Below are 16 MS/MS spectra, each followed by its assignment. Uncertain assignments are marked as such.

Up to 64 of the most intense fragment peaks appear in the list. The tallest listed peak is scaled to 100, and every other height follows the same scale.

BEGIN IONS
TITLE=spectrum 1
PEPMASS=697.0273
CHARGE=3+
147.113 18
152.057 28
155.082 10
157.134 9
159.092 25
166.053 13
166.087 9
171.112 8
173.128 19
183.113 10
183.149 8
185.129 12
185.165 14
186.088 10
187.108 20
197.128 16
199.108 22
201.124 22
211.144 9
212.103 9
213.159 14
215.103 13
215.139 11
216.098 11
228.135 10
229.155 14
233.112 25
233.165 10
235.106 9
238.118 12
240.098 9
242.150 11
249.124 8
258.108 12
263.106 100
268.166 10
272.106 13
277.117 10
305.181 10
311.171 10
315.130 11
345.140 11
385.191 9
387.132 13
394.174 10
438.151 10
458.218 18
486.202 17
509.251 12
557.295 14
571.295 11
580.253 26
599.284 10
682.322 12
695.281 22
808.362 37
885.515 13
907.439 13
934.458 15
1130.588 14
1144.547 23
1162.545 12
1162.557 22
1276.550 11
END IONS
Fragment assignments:
mz,ion
147.11,y1
159.09,imm W
187.11,b2
345.14,int SEQ
394.17,y3
557.30,b5
580.25,y4
695.28,y5
808.36,y6
907.44,y7
1144.55,y10-H2O
1162.56,y10
Interpretation: VSEQIVIGTPGTVLDWC[Carbamidomethyl]SK (prob. 99%)
Precursor mass error: +1.9 ppm

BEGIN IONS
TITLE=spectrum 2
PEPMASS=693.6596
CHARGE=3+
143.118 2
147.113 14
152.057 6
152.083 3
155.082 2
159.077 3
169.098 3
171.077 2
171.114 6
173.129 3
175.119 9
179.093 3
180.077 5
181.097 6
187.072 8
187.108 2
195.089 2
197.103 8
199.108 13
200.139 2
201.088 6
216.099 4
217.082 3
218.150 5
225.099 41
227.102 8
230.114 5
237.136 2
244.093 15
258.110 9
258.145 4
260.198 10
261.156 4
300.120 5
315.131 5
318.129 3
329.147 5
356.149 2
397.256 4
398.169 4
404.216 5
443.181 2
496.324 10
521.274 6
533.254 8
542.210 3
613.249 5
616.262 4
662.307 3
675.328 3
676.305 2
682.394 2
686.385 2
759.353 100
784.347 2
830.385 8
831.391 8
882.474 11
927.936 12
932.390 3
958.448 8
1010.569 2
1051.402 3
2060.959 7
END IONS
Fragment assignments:
mz,ion
147.11,y1
197.10,a2
225.10,b2
260.20,y2
397.26,y3
443.18,int PTED
496.32,y4
682.39,y6
882.47,y8
927.94,y17^2
1010.57,y9
1051.40,b10-H2O
Interpretation: HSPTEDDESAKAEADVHLK (prob. 90%)
Precursor mass error: +0.8 ppm

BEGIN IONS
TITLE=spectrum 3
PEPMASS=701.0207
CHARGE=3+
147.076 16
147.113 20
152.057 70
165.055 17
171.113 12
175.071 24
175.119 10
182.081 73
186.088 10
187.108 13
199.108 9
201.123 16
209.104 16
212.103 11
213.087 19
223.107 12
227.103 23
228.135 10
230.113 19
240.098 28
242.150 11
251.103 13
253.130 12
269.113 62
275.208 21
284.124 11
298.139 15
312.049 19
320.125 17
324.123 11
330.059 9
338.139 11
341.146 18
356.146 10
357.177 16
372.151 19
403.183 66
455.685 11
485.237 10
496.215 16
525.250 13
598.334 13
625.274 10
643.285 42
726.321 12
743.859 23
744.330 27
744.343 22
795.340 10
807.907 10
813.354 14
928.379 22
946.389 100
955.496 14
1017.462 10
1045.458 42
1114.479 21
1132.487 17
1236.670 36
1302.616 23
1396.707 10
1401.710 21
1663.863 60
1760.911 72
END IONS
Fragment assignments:
mz,ion
147.11,y1
187.11,y3-NH3^2
212.10,a2
240.10,b2
242.15,int LAG
275.21,y2
341.15,b3
525.25,int PPGLC[Carbamidomethyl]
598.33,y5
955.50,y9
1236.67,y12
1396.71,y13
1663.86,y16
1760.91,y17
Interpretation: [Gln->pyro-Glu]-QQTPPGLC[Carbamidomethyl]PLAGNSVHADKK (prob. 90%)
Precursor mass error: -0.9 ppm

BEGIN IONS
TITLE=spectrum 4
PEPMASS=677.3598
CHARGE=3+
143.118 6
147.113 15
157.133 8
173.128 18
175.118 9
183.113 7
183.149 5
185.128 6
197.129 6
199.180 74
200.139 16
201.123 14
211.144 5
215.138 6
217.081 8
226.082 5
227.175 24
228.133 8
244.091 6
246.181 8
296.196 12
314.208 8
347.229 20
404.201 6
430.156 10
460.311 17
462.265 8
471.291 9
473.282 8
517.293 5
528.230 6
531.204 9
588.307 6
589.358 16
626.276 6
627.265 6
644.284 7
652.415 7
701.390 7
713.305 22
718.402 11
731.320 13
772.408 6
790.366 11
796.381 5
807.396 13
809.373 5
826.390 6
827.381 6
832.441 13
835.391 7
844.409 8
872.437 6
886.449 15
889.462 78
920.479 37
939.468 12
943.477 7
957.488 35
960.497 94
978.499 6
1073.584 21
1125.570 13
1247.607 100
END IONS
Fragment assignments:
mz,ion
147.11,y1
157.13,int AL-CO
173.13,int IS-CO
183.11,int IS-H2O
185.13,int AL
197.13,int LT-H2O
199.18,a2
201.12,int IS
215.14,int LT
217.08,int TD
226.08,int EN-H2O
227.18,b2
244.09,int EN
246.18,y2
296.20,b3-H2O
314.21,b3
347.23,y3
430.16,int DENA
460.31,y4
589.36,y5
718.40,y6
772.41,b7
832.44,y7
872.44,y8-NH3
886.45,b8
889.46,y8
943.48,y9-NH3
957.49,b9
960.50,y9
1073.58,y10
Interpretation: LISLTDENALAGNEELTVK (prob. 99%)
Precursor mass error: -0.2 ppm

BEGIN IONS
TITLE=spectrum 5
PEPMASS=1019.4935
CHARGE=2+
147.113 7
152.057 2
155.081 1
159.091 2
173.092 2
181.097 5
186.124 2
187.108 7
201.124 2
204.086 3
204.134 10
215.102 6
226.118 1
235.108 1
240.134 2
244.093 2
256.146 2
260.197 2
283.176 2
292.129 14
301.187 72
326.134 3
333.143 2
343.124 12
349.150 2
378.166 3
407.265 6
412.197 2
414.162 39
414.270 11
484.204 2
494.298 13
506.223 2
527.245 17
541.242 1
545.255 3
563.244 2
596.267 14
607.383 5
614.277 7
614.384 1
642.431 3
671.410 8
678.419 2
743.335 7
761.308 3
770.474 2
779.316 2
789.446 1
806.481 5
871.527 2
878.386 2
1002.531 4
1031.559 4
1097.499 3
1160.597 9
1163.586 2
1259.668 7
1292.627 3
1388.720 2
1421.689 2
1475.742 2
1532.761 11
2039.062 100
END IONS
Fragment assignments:
mz,ion
147.11,y1
186.12,y2-H2O
187.11,a2
204.13,y2
215.10,b2
283.18,y3-H2O
301.19,y3
349.15,int YQG
378.17,b3
414.27,y4
506.22,b4
563.24,b5
614.38,y6
671.41,y7
761.31,b7-H2O
770.47,y8
779.32,b7
871.53,y9
878.39,b8
1031.56,y10
1160.60,y11
1259.67,y12
1388.72,y13
1475.74,y14
1532.76,y15
Interpretation: DVYQGSEVEC[Carbamidomethyl]TVGSLLPGK (prob. 99%)
Precursor mass error: -0.0 ppm

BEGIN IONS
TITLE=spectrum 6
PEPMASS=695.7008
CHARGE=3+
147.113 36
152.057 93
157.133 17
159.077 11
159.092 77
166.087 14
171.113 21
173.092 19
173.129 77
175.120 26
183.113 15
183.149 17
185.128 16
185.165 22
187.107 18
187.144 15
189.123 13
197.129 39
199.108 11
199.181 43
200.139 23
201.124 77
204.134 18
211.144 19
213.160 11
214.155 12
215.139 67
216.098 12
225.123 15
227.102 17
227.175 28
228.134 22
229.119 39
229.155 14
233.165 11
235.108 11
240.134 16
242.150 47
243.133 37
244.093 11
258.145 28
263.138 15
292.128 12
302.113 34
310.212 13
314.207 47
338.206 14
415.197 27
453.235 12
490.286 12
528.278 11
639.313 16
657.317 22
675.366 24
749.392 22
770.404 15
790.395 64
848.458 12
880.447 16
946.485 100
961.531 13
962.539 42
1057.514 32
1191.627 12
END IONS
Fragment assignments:
mz,ion
147.11,y1
159.09,imm W
215.14,a2
225.12,b2-H2O
243.13,b2
258.15,y2-H2O
338.21,b3-H2O
415.20,int IDW
453.24,b4-H2O
490.29,y4
528.28,int LIDW
639.31,b5-H2O
657.32,b5
675.37,y6
770.40,b6
790.40,y7
880.45,b7-H2O
946.49,y9
1057.51,y10-NH3
Interpretation: ELIDWLQLQGVDANTIEK (prob. 90%)
Precursor mass error: +0.8 ppm

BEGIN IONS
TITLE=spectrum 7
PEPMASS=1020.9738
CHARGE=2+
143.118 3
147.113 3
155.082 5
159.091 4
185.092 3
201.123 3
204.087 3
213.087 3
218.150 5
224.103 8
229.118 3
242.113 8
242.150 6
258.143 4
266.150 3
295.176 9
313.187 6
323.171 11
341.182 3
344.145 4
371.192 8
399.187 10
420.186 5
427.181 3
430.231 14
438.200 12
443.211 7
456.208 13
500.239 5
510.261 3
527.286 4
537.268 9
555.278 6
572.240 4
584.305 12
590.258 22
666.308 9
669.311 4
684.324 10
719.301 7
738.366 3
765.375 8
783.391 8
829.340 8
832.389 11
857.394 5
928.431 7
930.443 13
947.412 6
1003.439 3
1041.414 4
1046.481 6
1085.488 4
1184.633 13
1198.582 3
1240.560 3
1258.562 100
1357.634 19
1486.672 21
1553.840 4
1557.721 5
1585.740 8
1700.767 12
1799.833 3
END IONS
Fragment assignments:
mz,ion
147.11,y1
155.08,b2
185.09,int PS
201.12,y2-NH3
213.09,int PD
218.15,y2
224.10,b3-H2O
229.12,int VE
242.11,b3
313.19,a4
323.17,b4-H2O
341.18,b4
344.15,int DVE
399.19,int PSVD
427.18,int PDVD
430.23,y4
438.20,b5-H2O
443.21,int VDVE
456.21,b5
527.29,a6
537.27,b6-H2O
555.28,b6
590.26,y5
666.31,b7-H2O
669.31,int PDVDLE
684.32,b7
719.30,y6
765.38,b8-H2O
783.39,b8
832.39,y7
947.41,y8
1046.48,y9
1240.56,y11-H2O
1258.56,y11
1357.63,y12
1486.67,y13
1585.74,y14
1700.77,y15
1799.83,y16
Interpretation: GPSVDVEVPDVDLEC[Carbamidomethyl]PDAK (prob. 99%)
Precursor mass error: -1.3 ppm

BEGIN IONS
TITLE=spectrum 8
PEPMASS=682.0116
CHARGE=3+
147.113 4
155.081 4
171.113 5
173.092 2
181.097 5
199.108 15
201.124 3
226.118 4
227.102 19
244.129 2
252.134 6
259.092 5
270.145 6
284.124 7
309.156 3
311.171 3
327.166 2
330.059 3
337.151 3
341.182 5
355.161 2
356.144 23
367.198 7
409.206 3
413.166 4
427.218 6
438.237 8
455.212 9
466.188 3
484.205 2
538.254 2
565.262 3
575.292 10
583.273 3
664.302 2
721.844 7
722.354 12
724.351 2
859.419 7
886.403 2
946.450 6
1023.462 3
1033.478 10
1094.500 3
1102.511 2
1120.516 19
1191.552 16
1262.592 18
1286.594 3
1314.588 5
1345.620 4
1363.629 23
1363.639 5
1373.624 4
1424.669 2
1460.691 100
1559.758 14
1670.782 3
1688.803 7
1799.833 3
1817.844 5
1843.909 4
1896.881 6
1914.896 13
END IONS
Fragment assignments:
mz,ion
147.11,y1
201.12,b2
724.35,b7
1688.80,y16-H2O
1843.91,y17
Interpretation: SLHDALSGHTSNNIHEAIK (prob. 60%)

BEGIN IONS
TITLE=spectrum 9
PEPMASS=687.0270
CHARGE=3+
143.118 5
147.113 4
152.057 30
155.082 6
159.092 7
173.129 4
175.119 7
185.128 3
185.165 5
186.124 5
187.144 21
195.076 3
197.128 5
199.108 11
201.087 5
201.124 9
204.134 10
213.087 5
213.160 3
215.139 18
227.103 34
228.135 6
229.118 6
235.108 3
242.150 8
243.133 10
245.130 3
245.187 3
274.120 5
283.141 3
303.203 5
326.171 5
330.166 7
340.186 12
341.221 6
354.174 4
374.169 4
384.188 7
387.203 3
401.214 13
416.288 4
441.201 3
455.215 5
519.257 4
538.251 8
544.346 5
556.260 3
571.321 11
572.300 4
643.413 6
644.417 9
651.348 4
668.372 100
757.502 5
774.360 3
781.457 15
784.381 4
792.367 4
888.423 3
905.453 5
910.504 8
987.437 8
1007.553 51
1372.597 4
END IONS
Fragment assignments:
mz,ion
155.08,int PG
159.09,imm W
175.12,y1
199.11,int PE-CO
215.14,int EL-CO
227.10,int PE
235.11,b2
243.13,int EL
245.13,int FP
274.12,int SW
340.19,int PEL
374.17,int FPE
384.19,y3-NH3
387.20,int SWL
401.21,y3
519.26,b5
571.32,y5
651.35,y6-NH3
668.37,y6
774.36,b7-H2O
781.46,y7
792.37,b7
888.42,b8-NH3
905.45,b8
910.50,y8
1007.55,y9
Interpretation: FSANVSWLFPELPGLPER (prob. 99%)
Precursor mass error: +0.8 ppm

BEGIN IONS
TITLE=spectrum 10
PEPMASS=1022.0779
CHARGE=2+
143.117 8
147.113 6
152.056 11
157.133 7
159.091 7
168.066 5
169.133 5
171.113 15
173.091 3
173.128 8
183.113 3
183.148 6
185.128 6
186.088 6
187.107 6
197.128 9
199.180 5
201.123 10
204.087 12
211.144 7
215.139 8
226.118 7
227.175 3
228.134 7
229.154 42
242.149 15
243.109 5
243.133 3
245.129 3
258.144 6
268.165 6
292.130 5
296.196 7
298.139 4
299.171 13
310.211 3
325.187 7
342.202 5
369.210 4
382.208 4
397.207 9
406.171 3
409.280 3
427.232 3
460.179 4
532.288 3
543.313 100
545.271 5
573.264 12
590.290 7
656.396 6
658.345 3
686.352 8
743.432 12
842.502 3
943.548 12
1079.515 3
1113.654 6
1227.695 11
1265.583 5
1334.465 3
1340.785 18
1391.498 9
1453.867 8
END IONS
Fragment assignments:
mz,ion
143.12,int GL-CO
147.11,y1
157.13,a2
171.11,int GL
173.13,int TV-CO
183.11,int TV-H2O
183.15,int IP-CO
185.13,b2
186.09,int NA
187.11,int VS
197.13,int LT-H2O
199.18,int IL-CO
201.12,int TV
211.14,int IP
215.14,int LT
227.18,int IL
228.13,int LN
243.11,int NAG
243.13,int LE
258.14,y2-H2O
268.17,int IPG
292.13,int AGY
299.17,b3
397.21,int PGLE
406.17,int NAGY
427.23,b5
543.31,y5
573.26,b6-NH3
590.29,b6
656.40,y6
686.35,b7-NH3
743.43,y7
842.50,y8
943.55,y9
1113.65,y11
1227.70,y12
1340.79,y13
1453.87,y14
Interpretation: ALNAGYILNGLTVSIPGLEK (prob. 99%)
Precursor mass error: +0.0 ppm

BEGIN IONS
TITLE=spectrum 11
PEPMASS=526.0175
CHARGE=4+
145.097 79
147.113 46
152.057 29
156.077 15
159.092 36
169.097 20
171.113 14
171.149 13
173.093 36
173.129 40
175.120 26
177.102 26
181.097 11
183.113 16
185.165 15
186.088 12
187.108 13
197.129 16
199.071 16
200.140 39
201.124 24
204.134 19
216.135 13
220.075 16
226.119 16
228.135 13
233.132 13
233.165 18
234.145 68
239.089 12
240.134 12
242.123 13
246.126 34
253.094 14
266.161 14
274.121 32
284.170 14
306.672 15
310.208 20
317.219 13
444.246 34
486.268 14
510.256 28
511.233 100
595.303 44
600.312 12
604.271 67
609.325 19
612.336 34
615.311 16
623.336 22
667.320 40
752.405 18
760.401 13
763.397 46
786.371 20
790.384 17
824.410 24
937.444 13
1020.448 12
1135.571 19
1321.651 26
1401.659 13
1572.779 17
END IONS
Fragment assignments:
mz,ion
145.10,a2
147.11,y1
173.09,b2
216.14,y2-H2O
234.15,y2
510.26,y4
623.34,y5
667.32,b6
760.40,y6
1321.65,y11
Interpretation: TANKDHLVNAYNHLFESK (prob. 90%)
Precursor mass error: +1.0 ppm

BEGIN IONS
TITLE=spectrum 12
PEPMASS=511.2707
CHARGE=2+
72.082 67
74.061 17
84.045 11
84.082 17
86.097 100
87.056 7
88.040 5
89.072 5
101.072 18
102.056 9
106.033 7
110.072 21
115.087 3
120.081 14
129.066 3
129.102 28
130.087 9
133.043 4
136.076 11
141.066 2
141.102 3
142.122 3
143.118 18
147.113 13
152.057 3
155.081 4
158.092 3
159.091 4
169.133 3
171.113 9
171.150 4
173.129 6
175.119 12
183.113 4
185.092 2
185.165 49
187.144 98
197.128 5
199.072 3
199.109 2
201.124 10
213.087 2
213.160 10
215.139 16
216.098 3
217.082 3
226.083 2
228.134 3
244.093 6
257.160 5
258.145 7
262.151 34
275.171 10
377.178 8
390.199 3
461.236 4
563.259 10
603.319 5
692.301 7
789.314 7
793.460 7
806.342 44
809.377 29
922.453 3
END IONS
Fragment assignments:
mz,ion
72.08,imm V
84.05,imm Q-NH3
84.08,imm K-NH3
86.10,imm L/I
88.04,imm D
101.07,imm Q
120.08,imm F
129.10,y1-H2O
130.09,y1-NH3
147.11,y1
185.17,a2
213.16,b2
228.13,int LGG
257.16,y2-H2O
258.15,y2-NH3
275.17,y2
390.20,y3
461.24,y4
809.38,y8
Interpretation: VLGGSFADQK (prob. 99%)
Precursor mass error: +2.8 ppm

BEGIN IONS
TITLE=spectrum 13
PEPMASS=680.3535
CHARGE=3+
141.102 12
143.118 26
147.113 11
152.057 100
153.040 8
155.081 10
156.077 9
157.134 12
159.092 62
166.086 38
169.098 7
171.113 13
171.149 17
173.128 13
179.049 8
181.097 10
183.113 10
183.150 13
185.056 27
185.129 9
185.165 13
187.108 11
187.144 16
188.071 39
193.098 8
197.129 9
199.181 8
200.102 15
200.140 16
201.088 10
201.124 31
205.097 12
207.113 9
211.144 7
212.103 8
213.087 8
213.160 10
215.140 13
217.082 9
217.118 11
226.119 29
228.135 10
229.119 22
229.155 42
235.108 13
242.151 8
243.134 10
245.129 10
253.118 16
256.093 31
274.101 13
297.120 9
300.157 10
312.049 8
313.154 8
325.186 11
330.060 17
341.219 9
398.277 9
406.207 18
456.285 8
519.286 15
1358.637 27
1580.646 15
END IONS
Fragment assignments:
mz,ion
147.11,y1
155.08,b2
171.11,y3^2
341.22,y3
Interpretation: GPPFNQERGPSSHLPPPPK (prob. 60%)

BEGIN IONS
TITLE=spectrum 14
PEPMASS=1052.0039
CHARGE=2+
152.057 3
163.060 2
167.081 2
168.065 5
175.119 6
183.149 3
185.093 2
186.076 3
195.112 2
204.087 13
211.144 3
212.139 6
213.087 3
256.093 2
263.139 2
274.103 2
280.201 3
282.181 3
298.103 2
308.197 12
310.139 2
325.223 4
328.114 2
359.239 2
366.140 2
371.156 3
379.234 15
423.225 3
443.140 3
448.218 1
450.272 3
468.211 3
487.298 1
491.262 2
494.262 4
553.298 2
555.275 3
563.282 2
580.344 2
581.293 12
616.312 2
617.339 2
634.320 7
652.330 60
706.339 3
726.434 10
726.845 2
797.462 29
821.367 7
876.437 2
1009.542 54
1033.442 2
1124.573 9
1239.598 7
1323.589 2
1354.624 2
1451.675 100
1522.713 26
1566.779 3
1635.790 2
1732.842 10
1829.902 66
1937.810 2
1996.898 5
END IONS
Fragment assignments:
mz,ion
175.12,y1
183.15,int PL-CO
185.09,int DP-CO
195.11,int PP
211.14,int PL
213.09,int DP
256.09,b3-H2O
274.10,b3
282.18,int PLA
308.20,int PPL
310.14,int DPP
328.11,int PDD
359.24,y3
371.16,b4
379.23,int PPLA
423.23,int DPPL
443.14,int PDDD
468.21,b5
487.30,y4
494.26,int PLAPD
553.30,a6
563.28,b6-H2O
581.29,b6
634.32,b7-H2O
652.33,b7
797.46,y8
1009.54,y10
1124.57,y11
1239.60,y12
1354.62,y13
1451.68,y14
1522.71,y15
1635.79,y16
1732.84,y17
1829.90,y18
Interpretation: ASDPPLAPDDDPDAPAAQLAR (prob. 99%)
Precursor mass error: +0.8 ppm

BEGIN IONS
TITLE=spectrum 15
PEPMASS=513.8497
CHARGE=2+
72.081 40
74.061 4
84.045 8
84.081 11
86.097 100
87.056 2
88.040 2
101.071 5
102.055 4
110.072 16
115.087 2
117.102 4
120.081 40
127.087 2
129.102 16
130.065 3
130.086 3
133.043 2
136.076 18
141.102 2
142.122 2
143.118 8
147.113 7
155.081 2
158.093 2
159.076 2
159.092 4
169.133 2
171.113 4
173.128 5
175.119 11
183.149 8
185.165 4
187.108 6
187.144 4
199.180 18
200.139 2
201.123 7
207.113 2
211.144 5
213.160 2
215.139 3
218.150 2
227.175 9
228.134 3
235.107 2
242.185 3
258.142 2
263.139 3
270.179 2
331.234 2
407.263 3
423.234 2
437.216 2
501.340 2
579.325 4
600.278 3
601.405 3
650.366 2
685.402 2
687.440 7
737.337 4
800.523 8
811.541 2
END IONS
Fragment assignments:
mz,ion
72.08,imm V
84.08,imm K-NH3
86.10,imm L/I
129.10,y1-H2O
130.09,y1-NH3
143.12,int GL-CO
147.11,y1
171.11,int GL
187.11,int SV
199.18,a2
200.14,y2-H2O
201.12,y2-NH3
218.15,y2
227.18,b2
270.18,int VGL
331.23,y3
501.34,y5
687.44,y7
800.52,y8
Interpretation: LLISVGLLAK (prob. 99%)
Precursor mass error: -0.0 ppm

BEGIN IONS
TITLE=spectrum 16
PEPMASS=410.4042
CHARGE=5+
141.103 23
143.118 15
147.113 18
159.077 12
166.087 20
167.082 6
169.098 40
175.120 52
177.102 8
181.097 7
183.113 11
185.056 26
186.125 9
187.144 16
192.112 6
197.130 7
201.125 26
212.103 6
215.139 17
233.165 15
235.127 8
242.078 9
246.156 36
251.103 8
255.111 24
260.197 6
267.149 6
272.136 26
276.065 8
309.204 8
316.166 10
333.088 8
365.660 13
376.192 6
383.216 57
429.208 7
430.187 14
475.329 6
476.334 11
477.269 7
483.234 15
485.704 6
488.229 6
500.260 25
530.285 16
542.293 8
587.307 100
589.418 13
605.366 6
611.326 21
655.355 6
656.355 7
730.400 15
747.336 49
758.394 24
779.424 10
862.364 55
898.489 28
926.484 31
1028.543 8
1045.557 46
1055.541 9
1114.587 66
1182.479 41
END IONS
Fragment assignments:
mz,ion
141.10,int PA-CO
169.10,int PA
175.12,y1
192.11,y3^2
212.10,int PN
246.16,y2
255.11,b2-NH3
272.14,b2
276.07,int DC[Carbamidomethyl]
316.17,int PAF
333.09,int DC[Carbamidomethyl]G
365.66,y6-NH3^2
383.22,y3
483.23,b4
488.23,y8^2
530.29,y4
587.31,y5
611.33,b5
655.36,int PNKPAF
747.34,y6
779.42,b7
862.36,y7
898.49,a8
926.48,b8
1055.54,b9-H2O
Interpretation: DRPNKPAFFIDC[Carbamidomethyl]GFHAR (prob. 99%)
Precursor mass error: -0.0 ppm

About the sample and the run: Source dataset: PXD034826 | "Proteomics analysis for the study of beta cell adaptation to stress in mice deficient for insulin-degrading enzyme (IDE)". Material from Mus musculus was analysed. Digestion: trypsin. What were the spectra measured on? timsTOF. Fragment m/z values are singly charged equivalents where a charge could be assigned, and as recorded otherwise.